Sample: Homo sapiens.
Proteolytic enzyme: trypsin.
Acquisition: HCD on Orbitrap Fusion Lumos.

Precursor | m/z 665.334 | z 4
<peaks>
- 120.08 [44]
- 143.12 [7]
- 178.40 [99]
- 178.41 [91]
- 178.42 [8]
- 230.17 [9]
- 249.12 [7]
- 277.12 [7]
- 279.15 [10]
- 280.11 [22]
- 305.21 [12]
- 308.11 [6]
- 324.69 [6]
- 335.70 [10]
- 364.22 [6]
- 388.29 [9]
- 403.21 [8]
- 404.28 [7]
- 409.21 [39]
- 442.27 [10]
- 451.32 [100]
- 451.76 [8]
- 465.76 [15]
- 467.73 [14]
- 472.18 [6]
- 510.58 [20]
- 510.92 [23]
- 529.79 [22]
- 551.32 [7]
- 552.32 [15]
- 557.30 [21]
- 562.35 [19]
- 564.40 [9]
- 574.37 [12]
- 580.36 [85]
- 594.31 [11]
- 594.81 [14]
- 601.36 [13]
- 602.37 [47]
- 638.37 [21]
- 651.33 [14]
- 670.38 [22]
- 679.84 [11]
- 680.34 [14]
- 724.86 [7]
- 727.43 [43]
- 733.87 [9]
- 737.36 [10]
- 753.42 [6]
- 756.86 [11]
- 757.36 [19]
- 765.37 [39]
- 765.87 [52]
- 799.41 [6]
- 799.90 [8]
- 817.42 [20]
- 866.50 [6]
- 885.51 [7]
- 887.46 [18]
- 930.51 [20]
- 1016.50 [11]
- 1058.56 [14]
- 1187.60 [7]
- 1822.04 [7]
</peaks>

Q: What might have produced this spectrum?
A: [TMTpro]-HDIM[Oxidation]IQENGNGLEC[Carbamidomethyl]FEK[TMTpro] (firm, 99%)

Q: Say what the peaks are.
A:
- 451.32: y1
- 580.36: y2
- 765.87: b11^2 M+1
- 120.08: imm. F
- 727.43: y3
- 409.21: b4^2
- 765.37: b11^2
- 280.11: internal-C[Carbamidomethyl]F-CO
- 529.79: b6^2
- 670.38: b3
- 557.30: b2
- 817.42: b4
- 930.51: b5
- 757.36: b11-NH3^2 M+1
- 562.35: y2-H2O
- 887.46: y4
- 465.76: b5^2
- 651.33: b8^2
- 680.34: b9^2 M+1
- 1058.56: b6
- 594.81: b7^2 M+1
- 305.21: tag ion
- 1016.50: y5
- 756.86: b11-NH3^2
- 594.31: b7^2
- 679.84: b9^2
- 442.27: b1
- 279.15: b2^2
- 335.70: b3^2
- 277.12: internal-FE
- 249.12: internal-FE-CO
- 1187.60: b7
- 866.50: b5-CH4SO
- 308.11: internal-C[Carbamidomethyl]F
- 364.22: y3^2
- 799.41: b4-H2O
- 753.42: b4-CH4SO

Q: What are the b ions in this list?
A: b1, b2, b3, b4, b5, b6, b7, b8, b9 and b11.